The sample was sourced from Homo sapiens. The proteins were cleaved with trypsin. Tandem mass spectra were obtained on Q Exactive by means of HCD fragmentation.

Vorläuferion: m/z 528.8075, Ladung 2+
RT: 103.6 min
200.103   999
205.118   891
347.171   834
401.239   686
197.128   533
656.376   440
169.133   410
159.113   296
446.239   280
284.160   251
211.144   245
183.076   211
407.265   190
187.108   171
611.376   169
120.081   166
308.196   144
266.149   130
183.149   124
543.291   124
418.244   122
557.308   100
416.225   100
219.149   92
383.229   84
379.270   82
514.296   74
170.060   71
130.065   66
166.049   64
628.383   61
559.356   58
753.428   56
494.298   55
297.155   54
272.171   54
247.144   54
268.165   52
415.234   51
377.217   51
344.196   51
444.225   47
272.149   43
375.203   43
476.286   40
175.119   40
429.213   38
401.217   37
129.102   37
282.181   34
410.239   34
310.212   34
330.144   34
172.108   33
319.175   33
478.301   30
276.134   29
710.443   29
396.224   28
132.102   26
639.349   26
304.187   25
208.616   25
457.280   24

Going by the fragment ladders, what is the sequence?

The neutral mass of the precursor (m/z 528.8075, 2+) is 1055.600 Da.

y series (read from the C-terminus; start 19.018, water plus a proton):
y2 205.118: +186.100 = possibly S + V (order not shown)
y3 304.187: +99.069 = V
y4 401.239: +97.052 = P
y6 611.376: +210.137 = possibly L/I + P (order not shown)
y7 710.443: +99.067 = V
From the final y ion to the full peptide (MH+): 346.16 = an open gap

The b-ion series, read from the N-terminus, with a start of 1.007 (one proton):
b2 200.103: +199.096 = possibly A + Q (order not shown)
b3 347.171: +147.068 = F
b4 446.239: +99.068 = V
b5 543.291: +97.052 = P
b6 656.376: +113.085 = L/I
b7 753.428: +97.052 = P
The last b ion falls 285.17 short of MH+ minus water, which corresponds to an open gap

Partial sequence: <gap 199.096>FVPLPV<gap 186.100>. L is written for L/I.

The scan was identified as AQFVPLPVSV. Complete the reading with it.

199.096: AQ, 199.096 by calculation
186.100: SV, 186.100 by calculation
The whole peptide comes to 1055.602 Da, against 1055.600 measured.

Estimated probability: 99%
Marked peaks:
- 120.081: immonium F
- 169.133: int(VP-CO)
- 172.108: a2
- 183.076: b2-NH3
- 183.149: int(PL-CO)
- 187.108: y2-H2O
- 197.128: int(VP)
- 200.103: b2
- 205.118: y2
- 211.144: int(PL)
- 219.149: int(FV-CO)
- 247.144: int(FV)
- 266.149: int(PVS-H2O)
- 276.134: int(QF)
- 284.160: int(PVS)
- 304.187: y3
- 308.196: int(PLP)
- 310.212: int(VPL)
- 319.175: a3
- 330.144: b3-NH3
- 344.196: int(FVP)
- 347.171: b3
- 375.203: int(QFV)
- 383.229: y4-H2O
- 401.239: y4
- 407.265: int(VPLP)
- 418.244: a4
- 429.213: b4-NH3
- 446.239: b4
- 457.280: int(FVPL)
- 494.298: int(PLPVS)
- 543.291: b5
- 611.376: y6
- 628.383: a6
- 639.349: b6-NH3
- 656.376: b6
- 710.443: y7
- 753.428: b7